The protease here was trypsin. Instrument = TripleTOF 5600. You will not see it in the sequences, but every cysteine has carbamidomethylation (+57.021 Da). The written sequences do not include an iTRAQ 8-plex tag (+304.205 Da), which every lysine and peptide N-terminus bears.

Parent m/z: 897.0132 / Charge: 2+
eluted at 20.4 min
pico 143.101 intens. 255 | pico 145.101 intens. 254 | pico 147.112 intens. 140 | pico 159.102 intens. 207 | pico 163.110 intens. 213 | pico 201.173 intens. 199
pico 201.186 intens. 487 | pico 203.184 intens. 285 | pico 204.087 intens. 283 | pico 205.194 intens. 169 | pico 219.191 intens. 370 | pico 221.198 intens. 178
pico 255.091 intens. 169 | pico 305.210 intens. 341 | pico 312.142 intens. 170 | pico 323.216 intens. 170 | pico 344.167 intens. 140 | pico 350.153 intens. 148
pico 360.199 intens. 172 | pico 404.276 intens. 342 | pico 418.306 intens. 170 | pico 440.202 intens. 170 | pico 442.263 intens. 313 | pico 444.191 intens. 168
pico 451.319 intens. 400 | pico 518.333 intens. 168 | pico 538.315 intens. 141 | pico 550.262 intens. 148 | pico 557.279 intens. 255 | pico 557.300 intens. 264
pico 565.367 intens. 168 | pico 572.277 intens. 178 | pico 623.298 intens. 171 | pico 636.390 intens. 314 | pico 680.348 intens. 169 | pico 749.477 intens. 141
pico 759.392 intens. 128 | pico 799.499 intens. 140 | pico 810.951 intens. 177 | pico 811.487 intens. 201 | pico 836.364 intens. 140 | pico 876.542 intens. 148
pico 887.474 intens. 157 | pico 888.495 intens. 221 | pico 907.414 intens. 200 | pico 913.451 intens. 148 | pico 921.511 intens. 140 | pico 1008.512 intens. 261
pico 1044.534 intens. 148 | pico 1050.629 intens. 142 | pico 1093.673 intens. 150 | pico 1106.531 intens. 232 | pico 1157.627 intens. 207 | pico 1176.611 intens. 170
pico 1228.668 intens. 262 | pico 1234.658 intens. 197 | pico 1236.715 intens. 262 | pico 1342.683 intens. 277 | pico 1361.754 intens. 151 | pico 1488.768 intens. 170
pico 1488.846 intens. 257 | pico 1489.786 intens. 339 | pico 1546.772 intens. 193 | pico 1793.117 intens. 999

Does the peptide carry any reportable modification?
No, none to report.

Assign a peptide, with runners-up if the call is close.
1. HDWSTLIANK: secure, 99%

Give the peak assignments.
- cleaved tag, 305.210
- b1, 442.263
- y1, 451.319
- b2, 557.300
- y2, 565.367
- y3, 636.390
- y4, 749.477
- prec-17^2, 888.495
- b5-18, 913.451
- b6, 1044.534
- y7, 1050.629
- b7, 1157.627
- b8, 1228.668
- y8, 1236.715
- b9, 1342.683

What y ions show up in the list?
y1, y2, y3, y4, y7 and y8.

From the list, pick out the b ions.
b1, b2, b6, b7, b8 and b9.